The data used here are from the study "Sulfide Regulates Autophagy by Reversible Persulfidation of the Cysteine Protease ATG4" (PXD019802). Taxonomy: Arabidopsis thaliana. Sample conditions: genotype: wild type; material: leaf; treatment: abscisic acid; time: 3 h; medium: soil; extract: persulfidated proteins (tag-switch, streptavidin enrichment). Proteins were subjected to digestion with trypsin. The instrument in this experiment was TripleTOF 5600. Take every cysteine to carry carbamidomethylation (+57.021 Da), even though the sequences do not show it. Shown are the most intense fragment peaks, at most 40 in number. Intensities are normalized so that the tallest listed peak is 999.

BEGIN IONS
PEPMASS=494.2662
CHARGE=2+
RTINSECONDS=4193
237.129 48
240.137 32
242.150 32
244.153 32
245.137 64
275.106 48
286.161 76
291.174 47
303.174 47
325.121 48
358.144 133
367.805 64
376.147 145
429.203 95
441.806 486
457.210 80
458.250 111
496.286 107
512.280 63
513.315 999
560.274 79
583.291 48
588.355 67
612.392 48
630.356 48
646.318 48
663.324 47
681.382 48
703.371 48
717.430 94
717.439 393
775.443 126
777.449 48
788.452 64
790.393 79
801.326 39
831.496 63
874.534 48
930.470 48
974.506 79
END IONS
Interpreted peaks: b2 = 275.106 | y2 = 303.174 | b3-H2O = 358.144 | b3 = 376.147 | b4-H2O = 457.210 | y4-NH3 = 496.286 | y4 = 513.315 | y5 = 612.392
Shortlist:
- (-17.03)-QYTVPLQR (98%)
Modified residues: cyclisation to pyroglutamate on the N-terminus; Chemical formula: C45H70N12O13; Calculated mass: 986.5185 Da; Intensity explained: 37%; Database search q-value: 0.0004; Residues the ladder does not order: Q1-Y2, P5-L6, Q7-R8